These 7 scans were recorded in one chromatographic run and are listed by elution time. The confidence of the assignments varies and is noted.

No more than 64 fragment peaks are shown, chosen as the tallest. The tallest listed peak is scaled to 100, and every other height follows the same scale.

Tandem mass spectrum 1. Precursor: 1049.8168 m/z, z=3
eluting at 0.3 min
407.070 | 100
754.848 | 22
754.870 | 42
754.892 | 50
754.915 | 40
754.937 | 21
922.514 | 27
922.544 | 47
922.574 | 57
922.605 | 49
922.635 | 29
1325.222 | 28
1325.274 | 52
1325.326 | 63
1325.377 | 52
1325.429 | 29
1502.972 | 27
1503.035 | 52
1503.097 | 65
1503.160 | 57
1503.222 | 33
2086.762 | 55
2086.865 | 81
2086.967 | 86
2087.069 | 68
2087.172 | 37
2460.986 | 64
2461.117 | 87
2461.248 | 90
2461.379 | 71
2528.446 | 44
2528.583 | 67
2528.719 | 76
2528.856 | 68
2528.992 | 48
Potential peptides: not identified
Neutral mass: 3146.429 Da

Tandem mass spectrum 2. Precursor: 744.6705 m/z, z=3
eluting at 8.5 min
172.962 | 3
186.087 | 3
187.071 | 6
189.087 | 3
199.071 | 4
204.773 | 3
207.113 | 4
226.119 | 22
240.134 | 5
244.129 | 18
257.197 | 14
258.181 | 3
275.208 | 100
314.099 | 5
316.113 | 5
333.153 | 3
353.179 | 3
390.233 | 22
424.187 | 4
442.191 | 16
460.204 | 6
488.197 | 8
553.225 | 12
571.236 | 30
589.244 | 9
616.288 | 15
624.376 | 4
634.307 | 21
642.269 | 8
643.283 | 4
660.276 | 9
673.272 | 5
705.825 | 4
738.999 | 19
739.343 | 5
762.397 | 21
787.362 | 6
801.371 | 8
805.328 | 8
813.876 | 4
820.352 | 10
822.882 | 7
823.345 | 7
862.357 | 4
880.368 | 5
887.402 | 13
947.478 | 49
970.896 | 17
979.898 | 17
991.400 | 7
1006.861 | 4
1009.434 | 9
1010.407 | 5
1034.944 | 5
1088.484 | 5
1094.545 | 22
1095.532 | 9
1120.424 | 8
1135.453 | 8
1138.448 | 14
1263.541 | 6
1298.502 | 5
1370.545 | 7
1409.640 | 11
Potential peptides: no peptide assigned
Neutral mass: 2230.990 Da

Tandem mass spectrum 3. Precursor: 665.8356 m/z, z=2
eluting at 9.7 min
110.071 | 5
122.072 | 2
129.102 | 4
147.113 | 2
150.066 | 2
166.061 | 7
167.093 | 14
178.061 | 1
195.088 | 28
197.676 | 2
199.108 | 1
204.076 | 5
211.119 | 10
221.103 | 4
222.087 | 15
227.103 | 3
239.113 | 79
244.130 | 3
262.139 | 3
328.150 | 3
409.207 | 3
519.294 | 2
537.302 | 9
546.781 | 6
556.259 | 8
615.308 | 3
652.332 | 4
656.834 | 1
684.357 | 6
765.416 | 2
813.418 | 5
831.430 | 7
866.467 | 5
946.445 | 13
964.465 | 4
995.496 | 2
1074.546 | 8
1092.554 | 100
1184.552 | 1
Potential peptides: no peptide assigned
Neutral mass: 1329.657 Da

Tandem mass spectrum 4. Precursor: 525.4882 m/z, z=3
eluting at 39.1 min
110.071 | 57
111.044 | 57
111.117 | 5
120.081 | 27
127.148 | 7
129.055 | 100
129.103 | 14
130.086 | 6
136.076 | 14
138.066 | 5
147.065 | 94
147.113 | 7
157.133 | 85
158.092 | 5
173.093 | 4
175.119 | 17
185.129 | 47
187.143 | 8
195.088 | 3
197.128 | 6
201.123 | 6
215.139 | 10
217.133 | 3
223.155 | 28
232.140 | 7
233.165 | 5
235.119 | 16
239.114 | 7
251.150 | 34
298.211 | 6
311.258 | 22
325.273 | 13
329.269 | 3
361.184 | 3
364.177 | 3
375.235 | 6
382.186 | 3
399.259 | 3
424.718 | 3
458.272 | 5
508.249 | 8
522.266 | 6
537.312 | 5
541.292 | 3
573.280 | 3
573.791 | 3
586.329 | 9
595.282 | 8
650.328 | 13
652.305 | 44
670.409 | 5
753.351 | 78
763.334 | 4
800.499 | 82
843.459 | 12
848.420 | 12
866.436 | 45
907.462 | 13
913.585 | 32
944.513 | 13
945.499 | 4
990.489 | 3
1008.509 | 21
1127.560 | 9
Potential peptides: not identified
Neutral mass: 1573.443 Da
A peptide near this m/z would explain some peaks: ALLTGSFEGR (2+), giving 175.119 [y1] | 185.129 [b2] | 232.140 [y2] | 298.211 [b3] | 361.184 [y3] | 399.259 [b4] | 508.249 [y4] | 595.282 [y5] | 652.305 [y6] | 753.351 [y7] | 866.436 [y8]

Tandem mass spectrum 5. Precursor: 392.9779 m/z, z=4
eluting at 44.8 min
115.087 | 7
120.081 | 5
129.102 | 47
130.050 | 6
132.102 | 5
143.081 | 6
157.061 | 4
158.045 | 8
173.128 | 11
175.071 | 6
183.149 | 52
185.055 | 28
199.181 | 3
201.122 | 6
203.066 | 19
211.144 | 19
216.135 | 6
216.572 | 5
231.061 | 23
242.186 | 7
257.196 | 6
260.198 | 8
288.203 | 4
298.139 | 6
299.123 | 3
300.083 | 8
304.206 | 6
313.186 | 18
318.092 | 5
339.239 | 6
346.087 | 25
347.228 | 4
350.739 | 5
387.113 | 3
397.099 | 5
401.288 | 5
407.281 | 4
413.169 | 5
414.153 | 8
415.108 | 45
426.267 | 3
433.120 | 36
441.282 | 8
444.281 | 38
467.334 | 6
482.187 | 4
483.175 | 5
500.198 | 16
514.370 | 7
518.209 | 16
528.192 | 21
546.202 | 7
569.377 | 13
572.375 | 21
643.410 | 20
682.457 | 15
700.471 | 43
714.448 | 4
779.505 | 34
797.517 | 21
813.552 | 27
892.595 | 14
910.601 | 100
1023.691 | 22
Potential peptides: unknown
Neutral mass: 1567.882 Da

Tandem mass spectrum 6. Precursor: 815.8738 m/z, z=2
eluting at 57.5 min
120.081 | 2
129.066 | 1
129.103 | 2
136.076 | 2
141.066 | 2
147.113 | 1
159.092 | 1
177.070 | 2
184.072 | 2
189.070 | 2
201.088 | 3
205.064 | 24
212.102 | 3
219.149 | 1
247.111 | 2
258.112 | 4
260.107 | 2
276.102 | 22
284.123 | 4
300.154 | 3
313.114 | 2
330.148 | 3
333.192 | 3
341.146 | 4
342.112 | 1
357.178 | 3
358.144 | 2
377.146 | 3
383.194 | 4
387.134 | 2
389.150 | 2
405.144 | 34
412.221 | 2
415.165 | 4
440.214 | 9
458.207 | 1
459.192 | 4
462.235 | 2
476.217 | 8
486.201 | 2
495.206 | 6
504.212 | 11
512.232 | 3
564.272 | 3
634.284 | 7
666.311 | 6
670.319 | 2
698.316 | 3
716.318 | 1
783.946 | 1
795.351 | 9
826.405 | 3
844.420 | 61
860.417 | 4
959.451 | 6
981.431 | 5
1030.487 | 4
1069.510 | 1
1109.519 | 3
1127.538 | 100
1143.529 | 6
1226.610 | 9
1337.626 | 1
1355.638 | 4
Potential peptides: unidentified
Neutral mass: 1629.733 Da

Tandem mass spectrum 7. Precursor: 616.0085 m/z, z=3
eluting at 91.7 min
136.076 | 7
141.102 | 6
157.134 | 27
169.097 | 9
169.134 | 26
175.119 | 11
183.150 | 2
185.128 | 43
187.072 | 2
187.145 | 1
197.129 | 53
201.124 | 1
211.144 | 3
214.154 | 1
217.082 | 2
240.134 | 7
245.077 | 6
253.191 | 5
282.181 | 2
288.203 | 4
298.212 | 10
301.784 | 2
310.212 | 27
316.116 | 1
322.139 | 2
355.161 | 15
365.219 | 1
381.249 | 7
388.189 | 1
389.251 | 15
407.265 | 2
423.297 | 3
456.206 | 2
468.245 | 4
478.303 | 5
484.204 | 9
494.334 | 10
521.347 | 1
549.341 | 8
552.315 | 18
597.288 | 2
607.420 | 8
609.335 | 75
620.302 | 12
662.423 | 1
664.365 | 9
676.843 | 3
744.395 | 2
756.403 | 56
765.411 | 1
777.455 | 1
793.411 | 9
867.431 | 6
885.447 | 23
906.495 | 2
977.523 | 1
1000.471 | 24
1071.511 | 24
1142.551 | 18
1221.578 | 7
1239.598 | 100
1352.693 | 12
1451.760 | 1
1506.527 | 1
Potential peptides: no peptide assigned
Neutral mass: 1845.004 Da

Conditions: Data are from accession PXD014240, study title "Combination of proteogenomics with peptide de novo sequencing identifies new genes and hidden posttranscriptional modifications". This sample is of Sordaria macrospora origin. Conditions of this sample: strain: R19027 (wild type); genotype: wild type; genome: PRJNA391581; material: mycelium; time: 7 days; medium: BMM liquid medium; method: trypsin digestion, pH 8. The proteins were cleaved with trypsin.